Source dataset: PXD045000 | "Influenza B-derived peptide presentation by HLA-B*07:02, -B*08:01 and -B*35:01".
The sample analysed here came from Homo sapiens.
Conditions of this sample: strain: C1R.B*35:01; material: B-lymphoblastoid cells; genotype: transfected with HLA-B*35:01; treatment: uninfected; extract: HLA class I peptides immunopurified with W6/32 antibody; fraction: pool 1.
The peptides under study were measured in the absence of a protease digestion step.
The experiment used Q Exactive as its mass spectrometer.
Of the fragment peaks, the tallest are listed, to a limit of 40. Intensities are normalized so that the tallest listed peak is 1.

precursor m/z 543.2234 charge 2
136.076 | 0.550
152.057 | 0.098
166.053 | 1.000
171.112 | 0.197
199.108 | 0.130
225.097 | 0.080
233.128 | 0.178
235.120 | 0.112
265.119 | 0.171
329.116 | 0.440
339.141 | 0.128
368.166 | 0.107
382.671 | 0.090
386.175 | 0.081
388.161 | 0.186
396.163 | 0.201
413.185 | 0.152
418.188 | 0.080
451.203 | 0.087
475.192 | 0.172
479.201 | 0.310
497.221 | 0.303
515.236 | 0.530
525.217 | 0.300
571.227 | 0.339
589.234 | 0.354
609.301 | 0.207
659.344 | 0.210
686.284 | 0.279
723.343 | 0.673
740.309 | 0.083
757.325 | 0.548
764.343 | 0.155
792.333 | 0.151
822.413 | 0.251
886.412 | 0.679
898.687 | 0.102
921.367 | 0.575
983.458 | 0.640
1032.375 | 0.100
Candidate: SYHSNPAYM(ox) - 0.99
Formula: C47H64N12O16S | Monoisotopic mass: 1084.4284 Da | Matched intensity: 38% | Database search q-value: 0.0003 | Protein's organism: Homo sapiens | Residues the ladder does not order: S1-H3
Fragment ions: 166.053 (y1); 329.116 (y2); 388.161 (b3); 475.192 (b4); 589.234 (b5); 686.284 (b6); 757.325 (b7); 265.119 (y2-CH4SO); 571.227 (b5-H2O); 339.141 (int(HSN)); 136.076 (imm Y)